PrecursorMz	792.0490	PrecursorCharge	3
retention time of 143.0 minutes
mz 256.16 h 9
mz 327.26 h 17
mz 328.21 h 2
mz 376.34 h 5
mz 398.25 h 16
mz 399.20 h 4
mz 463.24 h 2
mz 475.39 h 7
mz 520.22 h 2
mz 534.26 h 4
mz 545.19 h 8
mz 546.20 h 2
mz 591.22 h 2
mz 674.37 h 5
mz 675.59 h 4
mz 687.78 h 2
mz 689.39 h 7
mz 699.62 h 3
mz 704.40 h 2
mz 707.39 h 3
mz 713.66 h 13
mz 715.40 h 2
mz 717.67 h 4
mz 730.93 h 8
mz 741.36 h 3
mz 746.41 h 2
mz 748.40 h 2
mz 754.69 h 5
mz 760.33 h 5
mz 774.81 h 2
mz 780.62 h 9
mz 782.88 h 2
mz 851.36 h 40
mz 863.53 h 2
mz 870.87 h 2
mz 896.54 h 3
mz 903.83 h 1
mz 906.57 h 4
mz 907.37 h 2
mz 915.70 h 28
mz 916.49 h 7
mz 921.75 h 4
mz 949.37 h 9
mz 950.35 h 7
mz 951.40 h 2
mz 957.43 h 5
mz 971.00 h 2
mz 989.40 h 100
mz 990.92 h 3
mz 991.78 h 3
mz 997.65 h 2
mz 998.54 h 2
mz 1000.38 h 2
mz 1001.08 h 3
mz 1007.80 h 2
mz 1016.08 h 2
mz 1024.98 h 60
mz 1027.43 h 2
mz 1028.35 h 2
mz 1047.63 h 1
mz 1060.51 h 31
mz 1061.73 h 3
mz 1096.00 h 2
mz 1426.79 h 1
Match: [+42.0106]-AAAAAFEPLLHQYPC[+57.0215]TEWTR
Conf.: 99%
Also possible: none found
Modified residues: acetylation on the N-terminus and carbamidomethylation on C15
Mass error: +1.7 ppm
Explained intensity: 66%
Cleavages seen: 7 of 19
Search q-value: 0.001
Protein match: Profilin (PAPYR_8254, A0ABQ8UGI4)
Position in protein: 2-21
Protein's organism: Paratrimastix pyriformis
Neutral mass: 2373.125 Da
Residues whose order the peaks leave open: A1-A3, P8-L10, H11-Y13, P14-R20
What each peak is: {"y7": 949.37, "y7(2+)": 475.39, "y10(2+)": 689.39, "y13(2+)": 851.36, "y14(2+)": 915.70, "y15(2+)": 989.40, "y16(2+)": 1024.98, "b3": 256.16, "b4": 327.26, "b5": 398.25, "b6": 545.19, "b10": 997.65, "b13(2+)": 713.66, "y14-18(2+)": 906.57, "b5 iso1": 399.20, "b6 iso1": 546.20, "y7 iso1": 950.35}

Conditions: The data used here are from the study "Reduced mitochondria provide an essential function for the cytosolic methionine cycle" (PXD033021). This sample is of Paratrimastix pyriformis origin. Sample conditions: material: cells; tmt channels: differential centrifugation subcellular fractions (LOPIT). The sample was digested using trypsin. Instrument: Orbitrap Fusion; fragmentation: CID. Low-resolution MS/MS; allow 0.5 m/z on fragment masses.